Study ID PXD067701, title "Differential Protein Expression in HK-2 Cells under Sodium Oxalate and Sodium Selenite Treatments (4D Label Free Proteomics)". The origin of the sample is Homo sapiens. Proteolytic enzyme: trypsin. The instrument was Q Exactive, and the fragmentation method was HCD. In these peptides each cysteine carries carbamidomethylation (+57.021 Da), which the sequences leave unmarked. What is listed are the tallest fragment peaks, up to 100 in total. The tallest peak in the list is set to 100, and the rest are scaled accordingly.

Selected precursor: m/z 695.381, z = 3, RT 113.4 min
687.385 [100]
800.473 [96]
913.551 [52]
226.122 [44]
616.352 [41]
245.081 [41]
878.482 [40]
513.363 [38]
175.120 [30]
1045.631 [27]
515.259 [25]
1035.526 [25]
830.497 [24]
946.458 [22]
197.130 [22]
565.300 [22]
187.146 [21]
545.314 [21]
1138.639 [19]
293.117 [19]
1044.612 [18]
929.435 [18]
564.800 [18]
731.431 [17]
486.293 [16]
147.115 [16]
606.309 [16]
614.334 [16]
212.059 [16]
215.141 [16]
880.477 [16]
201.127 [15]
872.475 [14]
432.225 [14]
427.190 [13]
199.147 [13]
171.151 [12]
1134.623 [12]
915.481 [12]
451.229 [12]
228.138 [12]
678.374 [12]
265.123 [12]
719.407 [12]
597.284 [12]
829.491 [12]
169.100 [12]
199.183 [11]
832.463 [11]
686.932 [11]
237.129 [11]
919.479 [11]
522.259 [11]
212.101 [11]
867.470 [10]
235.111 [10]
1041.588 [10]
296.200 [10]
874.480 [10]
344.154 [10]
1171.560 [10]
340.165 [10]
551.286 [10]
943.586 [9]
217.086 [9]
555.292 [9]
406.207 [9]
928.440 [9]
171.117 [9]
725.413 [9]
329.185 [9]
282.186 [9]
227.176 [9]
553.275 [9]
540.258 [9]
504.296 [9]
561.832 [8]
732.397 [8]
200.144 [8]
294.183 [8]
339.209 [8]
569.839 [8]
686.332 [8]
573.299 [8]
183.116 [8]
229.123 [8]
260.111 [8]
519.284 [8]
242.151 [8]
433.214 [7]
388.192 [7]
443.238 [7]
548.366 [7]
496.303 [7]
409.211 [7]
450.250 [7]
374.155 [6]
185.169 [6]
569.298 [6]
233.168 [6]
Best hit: LTVQMMQNPQILAALQER
Reliability: 0.99
PTMs: none
Intensity explained: 36%
Species: Homo sapiens
Measured neutral mass: 2083.121 Da
Fragment matches:
* 687.385 = y6
* 800.473 = y7
* 913.551 = y8
* 616.352 = y5
* 175.120 = y1
* 946.458 = b8
* 197.130 = b2-H2O
* 187.146 = a2
* 545.314 = y4
* 1138.639 = y10
* 929.435 = b8-NH3
* 215.141 = b2
* 432.225 = y3
* 1041.588 = y9
* 296.200 = b3-H2O
* 1171.560 = b10
* 340.165 = int. QNP
* 555.292 = b5-H2O
* 928.440 = b8-H2O
* 329.185 = int. TVQ
* 569.839 = y10++
* 686.332 = b6-H2O
* 573.299 = b5
* 374.155 = int. MQN